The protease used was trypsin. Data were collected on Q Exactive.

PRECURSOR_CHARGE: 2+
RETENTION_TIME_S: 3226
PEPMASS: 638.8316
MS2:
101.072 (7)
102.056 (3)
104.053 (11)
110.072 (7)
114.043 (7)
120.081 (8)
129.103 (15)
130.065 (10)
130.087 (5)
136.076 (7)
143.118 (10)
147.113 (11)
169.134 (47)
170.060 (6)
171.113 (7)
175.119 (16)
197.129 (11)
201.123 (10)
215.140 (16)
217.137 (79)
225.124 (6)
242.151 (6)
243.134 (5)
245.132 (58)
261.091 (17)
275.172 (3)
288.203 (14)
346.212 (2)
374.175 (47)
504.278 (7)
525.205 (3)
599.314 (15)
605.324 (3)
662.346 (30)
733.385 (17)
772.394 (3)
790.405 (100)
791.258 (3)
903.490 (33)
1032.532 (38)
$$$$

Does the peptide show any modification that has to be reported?
No.

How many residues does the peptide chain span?
12 residues in total.

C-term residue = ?
It is arginine (R).

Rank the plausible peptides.
LMEIGAGTSEIR - very strong, 99%

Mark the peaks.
{"102.056": "imm E", "104.053": "imm M", "143.118": "internal IG-CO", "171.113": "internal IG", "175.119": "y1", "215.140": "internal EI-CO", "217.137": "a2", "225.124": "internal EI-H2O", "242.151": "internal IGA", "243.134": "internal EI", "245.132": "b2", "261.091": "internal ME", "288.203": "y2", "374.175": "b3", "504.278": "y4", "605.324": "y5", "662.346": "y6", "733.385": "y7", "772.394": "y8-H2O", "790.405": "y8", "903.490": "y9", "1032.532": "y10"}

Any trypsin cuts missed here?
Zero missed sites.

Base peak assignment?
The m/z 790.405 peak is y8, meaning the last 8 residues (GAGTSEIR), charge 1+.